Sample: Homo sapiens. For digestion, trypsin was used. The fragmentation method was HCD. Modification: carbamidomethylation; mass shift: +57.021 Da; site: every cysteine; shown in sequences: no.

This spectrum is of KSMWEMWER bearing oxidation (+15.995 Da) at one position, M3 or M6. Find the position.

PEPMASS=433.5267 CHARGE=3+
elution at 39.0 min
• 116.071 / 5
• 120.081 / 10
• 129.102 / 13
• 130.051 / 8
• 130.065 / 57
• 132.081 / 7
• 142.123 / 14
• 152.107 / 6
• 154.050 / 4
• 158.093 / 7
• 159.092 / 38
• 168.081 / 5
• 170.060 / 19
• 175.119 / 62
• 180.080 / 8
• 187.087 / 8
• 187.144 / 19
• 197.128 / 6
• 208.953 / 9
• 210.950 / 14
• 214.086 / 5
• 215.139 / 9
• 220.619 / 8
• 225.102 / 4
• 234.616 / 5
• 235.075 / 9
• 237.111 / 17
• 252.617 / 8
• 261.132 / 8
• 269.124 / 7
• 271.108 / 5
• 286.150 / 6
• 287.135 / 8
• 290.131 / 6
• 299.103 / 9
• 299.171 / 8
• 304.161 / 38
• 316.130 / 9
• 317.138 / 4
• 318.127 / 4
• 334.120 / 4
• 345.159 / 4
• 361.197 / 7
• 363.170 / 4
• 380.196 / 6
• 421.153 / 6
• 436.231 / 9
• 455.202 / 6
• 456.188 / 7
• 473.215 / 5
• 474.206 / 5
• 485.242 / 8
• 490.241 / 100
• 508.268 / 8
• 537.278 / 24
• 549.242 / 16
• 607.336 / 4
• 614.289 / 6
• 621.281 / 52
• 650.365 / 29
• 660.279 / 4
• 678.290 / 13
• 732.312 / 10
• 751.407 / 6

The modification is located at M3, i.e. KSM[+15.9949]WEMWER. Modification at M3 explains b3 at 363.170, y4 at 621.281 and b5 at 678.290; modification at M6 does not.

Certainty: confident
Fragment assignments:
| m/z | ion |
|---|---|
| 158.093 | y1-NH3 |
| 159.092 | imm. W |
| 175.119 | y1 |
| 235.075 | internal SM[+15.9949] |
| 237.111 | y3-NH3++ |
| 286.150 | y2-H2O |
| 287.135 | y2-NH3 |
| 290.131 | internal MW-CO |
| 299.171 | b3-CH4SO |
| 304.161 | y2 |
| 316.130 | internal WE |
| 318.127 | internal MW |
| 334.120 | internal M[+15.9949]W |
| 345.159 | b3-H2O |
| 363.170 | b3 |
| 421.153 | internal SM[+15.9949]W |
| 473.215 | y3-NH3 |
| 490.241 | y3 |
| 614.289 | b5-CH4SO |
| 621.281 | y4 |
| 660.279 | b5-H2O |
| 678.290 | b5 |
| 732.312 | y5-H2O |